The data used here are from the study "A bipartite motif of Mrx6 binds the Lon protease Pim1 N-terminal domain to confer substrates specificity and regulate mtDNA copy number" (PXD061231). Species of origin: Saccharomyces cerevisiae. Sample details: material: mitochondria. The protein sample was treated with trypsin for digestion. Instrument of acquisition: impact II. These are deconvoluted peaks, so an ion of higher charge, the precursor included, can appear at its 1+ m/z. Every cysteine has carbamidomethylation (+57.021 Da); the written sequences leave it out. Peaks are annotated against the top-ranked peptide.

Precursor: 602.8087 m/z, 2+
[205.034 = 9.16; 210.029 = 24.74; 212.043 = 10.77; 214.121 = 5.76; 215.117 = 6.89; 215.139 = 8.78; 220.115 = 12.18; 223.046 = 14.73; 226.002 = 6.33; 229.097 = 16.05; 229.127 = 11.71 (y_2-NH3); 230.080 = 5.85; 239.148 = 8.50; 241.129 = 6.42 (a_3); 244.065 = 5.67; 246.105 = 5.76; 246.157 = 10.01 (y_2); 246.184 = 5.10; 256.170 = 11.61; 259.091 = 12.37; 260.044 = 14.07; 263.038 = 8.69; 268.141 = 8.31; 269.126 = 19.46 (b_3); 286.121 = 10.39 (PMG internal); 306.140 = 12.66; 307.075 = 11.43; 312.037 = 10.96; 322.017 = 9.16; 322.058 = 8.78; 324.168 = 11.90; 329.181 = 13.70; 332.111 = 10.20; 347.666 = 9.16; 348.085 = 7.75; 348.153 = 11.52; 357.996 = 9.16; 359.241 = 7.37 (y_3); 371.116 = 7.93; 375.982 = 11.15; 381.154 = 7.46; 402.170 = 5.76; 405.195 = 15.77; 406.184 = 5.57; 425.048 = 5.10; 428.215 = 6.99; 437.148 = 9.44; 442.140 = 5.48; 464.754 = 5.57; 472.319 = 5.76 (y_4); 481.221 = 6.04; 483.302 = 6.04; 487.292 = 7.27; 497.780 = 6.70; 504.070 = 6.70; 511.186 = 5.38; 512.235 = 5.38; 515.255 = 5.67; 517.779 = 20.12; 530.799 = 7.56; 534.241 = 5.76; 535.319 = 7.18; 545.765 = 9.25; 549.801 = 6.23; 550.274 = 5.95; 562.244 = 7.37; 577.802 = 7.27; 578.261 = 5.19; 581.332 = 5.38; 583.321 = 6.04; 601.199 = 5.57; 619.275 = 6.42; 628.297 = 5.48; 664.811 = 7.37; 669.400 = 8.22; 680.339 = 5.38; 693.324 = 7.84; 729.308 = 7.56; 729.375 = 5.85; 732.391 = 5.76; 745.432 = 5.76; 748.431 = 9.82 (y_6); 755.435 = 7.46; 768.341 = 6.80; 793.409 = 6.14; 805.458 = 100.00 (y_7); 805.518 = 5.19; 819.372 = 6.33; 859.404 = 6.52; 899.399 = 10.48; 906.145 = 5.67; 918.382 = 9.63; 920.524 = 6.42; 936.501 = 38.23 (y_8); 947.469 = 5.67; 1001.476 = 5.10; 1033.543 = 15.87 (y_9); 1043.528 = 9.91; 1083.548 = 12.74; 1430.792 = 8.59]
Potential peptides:
1. GNPMGFEIIAR 99%
Mods: none
Intensity explained: 24%
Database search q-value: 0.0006
Neutral mass: 1203.603 Da
Residues the ladder does not order: G1-N2, F6-E7, A10-R11